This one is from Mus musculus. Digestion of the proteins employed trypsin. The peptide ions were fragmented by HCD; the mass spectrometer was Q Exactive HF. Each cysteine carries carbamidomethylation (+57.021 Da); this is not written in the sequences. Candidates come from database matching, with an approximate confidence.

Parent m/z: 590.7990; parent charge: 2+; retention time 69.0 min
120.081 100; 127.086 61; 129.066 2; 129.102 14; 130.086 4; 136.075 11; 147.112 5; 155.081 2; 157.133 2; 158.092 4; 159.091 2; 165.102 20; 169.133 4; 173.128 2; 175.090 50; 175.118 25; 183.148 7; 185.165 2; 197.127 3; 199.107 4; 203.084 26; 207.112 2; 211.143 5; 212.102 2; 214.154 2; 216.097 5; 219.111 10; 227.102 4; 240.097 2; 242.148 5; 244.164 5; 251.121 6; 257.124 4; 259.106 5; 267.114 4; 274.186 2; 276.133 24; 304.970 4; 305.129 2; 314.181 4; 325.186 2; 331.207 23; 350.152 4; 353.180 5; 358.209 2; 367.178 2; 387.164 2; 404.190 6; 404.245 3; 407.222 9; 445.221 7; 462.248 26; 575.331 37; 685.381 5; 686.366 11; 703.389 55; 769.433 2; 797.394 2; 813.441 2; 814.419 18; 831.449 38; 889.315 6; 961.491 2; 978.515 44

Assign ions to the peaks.
  120.081 imm(F)
  703.389 y6
  175.090 a2
  978.515 y8
  831.449 y7
  575.331 y5
  462.248 y4
  203.084 b2
  175.118 y1
  276.133 internal-FQ
  331.207 y3
  814.419 y7-17
  686.366 y6-17
  445.221 y4-17
  404.190 internal-FQQ
  242.148 internal-QL
  257.124 internal-QQ
  158.092 y1-17
  314.181 y3-17
  350.152 b3
  961.491 y8-17
  274.186 y2
  214.154 internal-QL-28

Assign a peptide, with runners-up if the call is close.
AMFQQLMGVR
Confidence: 99%
Other possibilities: none in contention

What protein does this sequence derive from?
DNA polymerase alpha subunit B (Pola2, P33611), residues 208 to 217.

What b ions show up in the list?
b2 and b3.

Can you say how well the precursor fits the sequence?
The calculated m/z comes out at 590.8019, for an error of -4.9 ppm.

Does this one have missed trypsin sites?
No site was missed.